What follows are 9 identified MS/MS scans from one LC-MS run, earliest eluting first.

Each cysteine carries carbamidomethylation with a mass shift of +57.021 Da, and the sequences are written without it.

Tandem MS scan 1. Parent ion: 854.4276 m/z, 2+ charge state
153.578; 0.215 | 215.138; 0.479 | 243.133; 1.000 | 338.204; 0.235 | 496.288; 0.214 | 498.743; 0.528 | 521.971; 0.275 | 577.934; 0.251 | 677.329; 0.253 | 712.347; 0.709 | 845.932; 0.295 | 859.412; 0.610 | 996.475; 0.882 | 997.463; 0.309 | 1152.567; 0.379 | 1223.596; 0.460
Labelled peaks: 243.133 [b2]; 996.475 [y8]; 712.347 [y6]; 859.412 [y7]; 498.743 [y8^2]; 215.138 [a2]; 1223.596 [y11]; 1152.567 [y10]; 845.932 [parent-17^2]; 338.204 [b3-18]
Possible identities:
1) ELLEAGVHFGHQTNR [probable, 90%]
PTMs: none | Monoisotopic mass: 1706.8489 Da

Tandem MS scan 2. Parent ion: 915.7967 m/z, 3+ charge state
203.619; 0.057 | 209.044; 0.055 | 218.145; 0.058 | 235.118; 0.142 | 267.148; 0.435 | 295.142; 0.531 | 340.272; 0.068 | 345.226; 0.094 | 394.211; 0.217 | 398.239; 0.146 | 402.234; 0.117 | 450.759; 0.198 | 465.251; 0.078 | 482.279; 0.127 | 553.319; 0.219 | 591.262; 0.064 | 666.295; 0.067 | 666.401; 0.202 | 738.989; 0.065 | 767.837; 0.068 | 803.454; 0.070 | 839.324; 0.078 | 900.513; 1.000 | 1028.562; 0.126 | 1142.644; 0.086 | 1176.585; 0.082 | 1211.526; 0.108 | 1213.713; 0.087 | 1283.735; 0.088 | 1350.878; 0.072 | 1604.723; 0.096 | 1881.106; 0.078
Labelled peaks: 900.513 [y8]; 295.142 [b2]; 267.148 [a2]; 553.319 [y5]; 394.211 [b3]; 666.401 [y6]; 450.759 [y8^2]; 235.118 [internal-PH]; 482.279 [y4]; 1028.562 [y9]; 402.234 [y7^2]; 1604.723 [b16]; 345.226 [y3]; 1283.735 [y12]; 1176.585 [y23^2]; 465.251 [b4]; 803.454 [y7]
Possible identities:
1) FFVAQDDSHSAGSLAALQPHLAHLGR [probable, 90%]
PTMs: none | Monoisotopic mass: 2744.3783 Da

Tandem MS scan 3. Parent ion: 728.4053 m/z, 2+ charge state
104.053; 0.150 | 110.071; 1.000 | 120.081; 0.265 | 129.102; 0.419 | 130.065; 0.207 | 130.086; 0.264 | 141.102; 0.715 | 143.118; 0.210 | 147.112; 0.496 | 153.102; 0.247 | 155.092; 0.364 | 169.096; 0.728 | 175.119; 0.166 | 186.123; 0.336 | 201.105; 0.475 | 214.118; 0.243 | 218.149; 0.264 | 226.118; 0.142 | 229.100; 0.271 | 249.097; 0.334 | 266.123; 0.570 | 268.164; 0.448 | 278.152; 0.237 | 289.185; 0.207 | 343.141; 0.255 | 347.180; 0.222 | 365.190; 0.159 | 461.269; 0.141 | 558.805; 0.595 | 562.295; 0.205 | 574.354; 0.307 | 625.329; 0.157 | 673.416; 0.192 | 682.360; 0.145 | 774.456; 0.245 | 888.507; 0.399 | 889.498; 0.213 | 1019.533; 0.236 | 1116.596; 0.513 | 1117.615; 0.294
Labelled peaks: 110.071 [imm(H)]; 266.123 [b2]; 147.112 [y1]; 129.102 [y1-18]; 249.097 [b2-17]; 120.081 [imm(F)]; 130.086 [y1-17]; 774.456 [y7]; 278.152 [y2]; 347.180 [b3-18]; 562.295 [y5]; 365.190 [b3]; 104.053 [imm(M)]; 682.360 [b6]; 461.269 [y8^2]
Possible identities:
1) HQVLGFLVGQVMK [probable, 95%]
PTMs: none | Monoisotopic mass: 1454.8068 Da
Probable co-eluting peptide: GLPAPMNTVLTAAAK [z=2] - 218.149 [y2]; 268.164 [b3]; 289.185 [y3]; 574.354 [y6]; 888.507 [y9]; 1116.596 [y11]

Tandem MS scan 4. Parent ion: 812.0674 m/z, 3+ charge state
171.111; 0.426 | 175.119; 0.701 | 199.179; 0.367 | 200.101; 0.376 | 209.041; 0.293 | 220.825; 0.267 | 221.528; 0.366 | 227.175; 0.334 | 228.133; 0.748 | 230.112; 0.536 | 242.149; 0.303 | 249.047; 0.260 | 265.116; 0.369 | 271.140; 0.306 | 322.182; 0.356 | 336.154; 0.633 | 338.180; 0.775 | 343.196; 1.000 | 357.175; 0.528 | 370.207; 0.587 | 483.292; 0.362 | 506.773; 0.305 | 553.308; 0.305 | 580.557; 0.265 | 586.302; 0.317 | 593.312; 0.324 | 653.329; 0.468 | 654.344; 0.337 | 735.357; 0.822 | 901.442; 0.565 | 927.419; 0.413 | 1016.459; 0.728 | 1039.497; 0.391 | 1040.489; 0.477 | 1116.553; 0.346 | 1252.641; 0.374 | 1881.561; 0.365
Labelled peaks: 1016.459 [y8]; 175.119 [y1]; 336.154 [b3]; 901.442 [y7]; 653.329 [y5]; 265.116 [b2]; 586.302 [b5]
Possible identities:
1) TYALHLIDTPGHVDFTYEVSR [probable, 90%]
PTMs: none | Monoisotopic mass: 2433.1965 Da

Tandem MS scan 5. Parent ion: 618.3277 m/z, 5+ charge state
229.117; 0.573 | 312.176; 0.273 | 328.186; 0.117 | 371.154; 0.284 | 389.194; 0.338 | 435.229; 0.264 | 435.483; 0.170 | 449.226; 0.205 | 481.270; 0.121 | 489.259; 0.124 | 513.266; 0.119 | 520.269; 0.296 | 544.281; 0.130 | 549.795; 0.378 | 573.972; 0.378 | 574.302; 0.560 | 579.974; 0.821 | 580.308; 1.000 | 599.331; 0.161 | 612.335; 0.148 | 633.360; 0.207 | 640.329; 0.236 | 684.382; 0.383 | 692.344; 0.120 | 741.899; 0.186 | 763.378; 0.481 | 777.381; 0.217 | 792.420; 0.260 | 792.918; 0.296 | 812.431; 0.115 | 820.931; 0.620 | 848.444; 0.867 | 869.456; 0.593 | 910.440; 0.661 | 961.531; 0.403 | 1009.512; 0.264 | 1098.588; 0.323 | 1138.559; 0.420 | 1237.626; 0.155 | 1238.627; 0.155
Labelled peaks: 580.308 [y16^3+i]; 848.444 [y7]; 579.974 [y16^3]; 910.440 [b8]; 820.931 [y15^2]; 869.456 [y16^2]; 229.117 [internal-VE]; 763.378 [b7]; 1138.559 [b10]; 961.531 [y8]; 684.382 [y12^2]; 549.795 [y9^2]; 1098.588 [y9]; 520.269 [y4]; 792.918 [y14^2+i]; 371.154 [internal-PGTD]; 312.176 [y2]; 1009.512 [b9]; 792.420 [y14^2]; 633.360 [y5]; 741.899 [y13^2]; 599.331 [y10^2]; 1238.627 [b11+i]; 1237.626 [b11]; 481.270 [y8^2]; 692.344 [b6]; 328.186 [internal-VEV]; 812.431 [y15-17^2]
Possible identities:
1) KIMDFGAFVEVLPGTDGLVHISQLAHHR [secure, 99%]
PTMs: none | Monoisotopic mass: 3086.6124 Da

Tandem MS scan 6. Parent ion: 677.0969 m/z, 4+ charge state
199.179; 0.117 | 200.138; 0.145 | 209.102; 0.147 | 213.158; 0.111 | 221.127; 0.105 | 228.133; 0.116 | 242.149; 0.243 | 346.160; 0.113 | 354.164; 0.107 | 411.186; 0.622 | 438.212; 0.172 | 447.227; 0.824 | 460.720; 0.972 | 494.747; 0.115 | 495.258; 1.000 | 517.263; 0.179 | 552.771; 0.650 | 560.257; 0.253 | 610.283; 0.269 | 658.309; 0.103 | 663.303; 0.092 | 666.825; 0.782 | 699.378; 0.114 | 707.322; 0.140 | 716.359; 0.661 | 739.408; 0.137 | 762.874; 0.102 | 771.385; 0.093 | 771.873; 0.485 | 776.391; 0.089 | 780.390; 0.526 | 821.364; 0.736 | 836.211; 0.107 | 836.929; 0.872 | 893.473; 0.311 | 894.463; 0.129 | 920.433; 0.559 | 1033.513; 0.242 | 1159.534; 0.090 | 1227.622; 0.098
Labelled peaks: 495.258 [y9^2]; 460.720 [b8^2]; 836.929 [y15^2]; 447.227 [y4]; 666.825 [y12^2]; 821.364 [b7]; 716.359 [y13^2]; 552.771 [y10^2]; 411.186 [b7^2]; 920.433 [b8]; 780.390 [y14^2]; 771.873 [y14-17^2]; 893.473 [y16^2]; 610.283 [y11^2]; 560.257 [b5]; 242.149 [internal-LQ]; 1033.513 [b9]; 517.263 [b9^2]; 209.102 [b2]; 200.138 [internal-QV-28]; 707.322 [b6]; 228.133 [internal-QV]; 346.160 [b3]; 213.158 [internal-VL]; 354.164 [b6^2]; 658.309 [y12-17^2]; 771.385 [y14-18^2]; 663.303 [y6]; 776.391 [y7]
Possible identities:
1) AHHDVFNVLLQVLDDGRLTDSQGR [secure, 99%]
PTMs: none | Monoisotopic mass: 2704.3681 Da

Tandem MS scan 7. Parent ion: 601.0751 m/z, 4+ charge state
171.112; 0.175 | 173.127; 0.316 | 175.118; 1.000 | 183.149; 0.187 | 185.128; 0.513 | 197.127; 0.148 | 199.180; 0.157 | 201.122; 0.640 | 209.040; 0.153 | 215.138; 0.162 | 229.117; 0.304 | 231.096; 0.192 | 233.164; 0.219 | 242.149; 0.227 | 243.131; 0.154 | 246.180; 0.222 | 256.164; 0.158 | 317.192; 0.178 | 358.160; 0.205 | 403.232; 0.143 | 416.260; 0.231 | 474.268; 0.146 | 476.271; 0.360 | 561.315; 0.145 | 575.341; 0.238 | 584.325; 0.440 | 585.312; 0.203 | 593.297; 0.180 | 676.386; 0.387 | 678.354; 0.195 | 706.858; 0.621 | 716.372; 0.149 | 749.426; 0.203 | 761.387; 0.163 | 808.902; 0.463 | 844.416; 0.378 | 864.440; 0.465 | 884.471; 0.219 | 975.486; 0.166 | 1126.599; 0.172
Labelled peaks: 201.122 [a2]; 864.440 [y8]; 676.386 [y6]; 476.271 [y4]; 229.117 [b2]; 575.341 [y5]; 246.180 [y2]; 884.471 [b8]; 358.160 [b3]; 1126.599 [b10]; 975.486 [y9-17]
Possible identities:
1) LDEVKDALLEIGIQGMTVTEVK [probable, 90%]
PTMs: none | Monoisotopic mass: 2400.2822 Da

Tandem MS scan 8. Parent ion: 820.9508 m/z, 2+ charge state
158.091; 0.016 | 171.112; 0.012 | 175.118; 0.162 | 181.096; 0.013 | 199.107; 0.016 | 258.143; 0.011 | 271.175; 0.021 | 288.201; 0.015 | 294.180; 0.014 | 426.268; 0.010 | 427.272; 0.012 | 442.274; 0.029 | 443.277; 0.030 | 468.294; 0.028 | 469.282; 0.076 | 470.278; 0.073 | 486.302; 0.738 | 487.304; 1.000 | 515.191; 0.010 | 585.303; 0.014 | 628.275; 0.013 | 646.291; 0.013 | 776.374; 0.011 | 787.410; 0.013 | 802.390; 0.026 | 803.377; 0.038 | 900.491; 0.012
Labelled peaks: 787.410 [y8]; 900.491 [y9]; 171.112 [b2]; 258.143 [b3]
Possible identities:
1) LGSLEQILGMLPGGQK [probable, 90%]
PTMs: none | Monoisotopic mass: 1639.8967 Da

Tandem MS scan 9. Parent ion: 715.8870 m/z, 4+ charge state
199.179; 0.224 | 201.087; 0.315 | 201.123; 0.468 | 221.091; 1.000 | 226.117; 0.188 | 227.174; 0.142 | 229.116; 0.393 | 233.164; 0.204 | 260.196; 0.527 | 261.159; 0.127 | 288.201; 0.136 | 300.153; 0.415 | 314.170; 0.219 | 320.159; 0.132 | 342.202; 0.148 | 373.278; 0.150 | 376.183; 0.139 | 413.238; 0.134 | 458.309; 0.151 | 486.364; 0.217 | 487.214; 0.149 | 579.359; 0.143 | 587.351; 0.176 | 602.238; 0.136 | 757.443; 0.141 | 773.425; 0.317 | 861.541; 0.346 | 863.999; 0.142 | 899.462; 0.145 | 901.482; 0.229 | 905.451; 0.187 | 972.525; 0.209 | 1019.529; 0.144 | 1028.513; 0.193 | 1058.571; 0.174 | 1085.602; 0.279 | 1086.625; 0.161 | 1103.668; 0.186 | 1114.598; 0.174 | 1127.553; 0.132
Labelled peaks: 221.091 [b2]; 260.196 [y2]; 300.153 [internal-VEA]; 861.541 [y7]; 314.170 [internal-EAL]; 486.364 [y4]; 1103.668 [y9]; 1114.598 [y20^2]; 373.278 [y3]; 342.202 [internal-LLD]; 757.443 [y13^2]; 376.183 [internal-FLD]; 413.238 [internal-VEAL]; 320.159 [b3]
Possible identities:
1) GYVEALLDGAKDDPEALNKFLDIILK [probable, 90%]
PTMs: none | Monoisotopic mass: 2859.5270 Da

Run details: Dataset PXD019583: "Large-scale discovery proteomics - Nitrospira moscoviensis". Origin (species): Nitrospira moscoviensis. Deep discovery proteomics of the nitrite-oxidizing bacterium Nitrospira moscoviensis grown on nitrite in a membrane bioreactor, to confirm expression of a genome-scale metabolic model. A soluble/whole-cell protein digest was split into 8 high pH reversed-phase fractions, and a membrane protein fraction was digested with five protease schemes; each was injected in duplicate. Recorded for this sample: run type: fraction series; strain: M-1; genome: NZ_CP011801.1; material: cells; medium: NOB mineral salts medium with nitrite; setting: membrane bioreactor, steady state; extract: soluble protein fraction, high pH reversed-phase fractionated; fraction: high pH fraction 8. Peptides were generated by digestion with trypsin. Acquired on Q Exactive.